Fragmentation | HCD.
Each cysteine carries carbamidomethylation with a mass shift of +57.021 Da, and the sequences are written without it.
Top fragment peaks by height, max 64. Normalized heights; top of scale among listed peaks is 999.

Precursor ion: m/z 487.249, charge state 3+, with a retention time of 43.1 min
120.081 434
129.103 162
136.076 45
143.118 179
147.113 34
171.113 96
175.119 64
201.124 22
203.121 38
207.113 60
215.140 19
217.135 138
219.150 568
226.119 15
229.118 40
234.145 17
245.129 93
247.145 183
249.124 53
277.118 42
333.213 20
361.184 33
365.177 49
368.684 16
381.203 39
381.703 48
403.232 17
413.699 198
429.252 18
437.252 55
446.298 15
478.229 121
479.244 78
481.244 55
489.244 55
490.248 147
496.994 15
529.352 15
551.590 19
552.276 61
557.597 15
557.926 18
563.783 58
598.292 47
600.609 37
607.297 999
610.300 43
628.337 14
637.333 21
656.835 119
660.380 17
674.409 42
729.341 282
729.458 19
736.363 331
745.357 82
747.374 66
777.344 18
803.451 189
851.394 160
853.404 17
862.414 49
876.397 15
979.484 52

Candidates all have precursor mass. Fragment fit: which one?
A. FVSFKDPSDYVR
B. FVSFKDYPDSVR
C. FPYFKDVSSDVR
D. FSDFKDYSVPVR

Best fit: A

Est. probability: 0.90
Labelled peaks:
mz,ion
175.119,y1
437.252,y3
552.276,y4
736.363,y6
368.684,y6++
851.394,y7
979.484,y8
490.248,y8++
563.783,y9++
607.297,y10++
656.835,y11++
247.145,b2
481.244,b4
598.292,y10-H2O++
219.150,a2
478.229,SFKD internal
120.081,immonium F
136.076,immonium Y